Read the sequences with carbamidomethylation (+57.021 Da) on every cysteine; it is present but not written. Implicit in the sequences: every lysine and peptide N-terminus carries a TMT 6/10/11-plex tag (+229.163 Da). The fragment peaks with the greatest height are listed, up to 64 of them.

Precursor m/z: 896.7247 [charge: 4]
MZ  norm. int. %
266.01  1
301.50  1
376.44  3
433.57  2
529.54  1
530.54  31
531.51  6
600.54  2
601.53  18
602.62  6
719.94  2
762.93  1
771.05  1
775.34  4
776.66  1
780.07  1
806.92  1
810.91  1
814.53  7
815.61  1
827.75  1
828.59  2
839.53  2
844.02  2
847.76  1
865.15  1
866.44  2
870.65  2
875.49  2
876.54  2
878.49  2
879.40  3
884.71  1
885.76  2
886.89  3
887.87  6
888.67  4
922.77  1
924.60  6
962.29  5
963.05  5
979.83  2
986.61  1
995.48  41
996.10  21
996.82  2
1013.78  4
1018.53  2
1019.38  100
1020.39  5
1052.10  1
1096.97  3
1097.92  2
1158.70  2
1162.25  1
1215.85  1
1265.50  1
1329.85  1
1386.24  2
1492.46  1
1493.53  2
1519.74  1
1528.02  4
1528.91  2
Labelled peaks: y1 +K = 376.44, y3 +PG = 530.54, y4 +A = 601.53, b3 +N[Deamidated]HK = 839.53, b20+++ = 886.89, b21+++ +I = 924.60, b23+++ +NV = 995.48, b24++ +A = 1528.02, b14-H2O++ = 1013.78, y3 iso1 = 531.51, y4 iso1 = 602.62
Proposed sequence: N[Deamidated]HKEEMSQLTGQNSGDVNVEINVAPGK
Posterior probability: 35%
Competing matches: NHKEEMSQLTGQN[Deamidated]SGDVNVEINVAPGK - 20%; NHKEEMSQLTGQNSGDVN[Deamidated]VEINVAPGK - 15%; NHKEEMSQLTGQ[Deamidated]NSGDVNVEINVAPGK - 5%; something unlisted - 25%

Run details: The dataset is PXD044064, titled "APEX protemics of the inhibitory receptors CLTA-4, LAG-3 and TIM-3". organism=Mus musculus. Conditions of this sample: strain: CL4 TCR transgenic BALB/c; material: CD8+ cytotoxic T cells; medium: IL-2 medium; extract: streptavidin pull-down of APEX2 biotinylated proteins. Proteolysis was carried out with trypsin. The instrument was Orbitrap Fusion, and the fragmentation method was CID. MS2 resolution: low (0.5 m/z tolerance).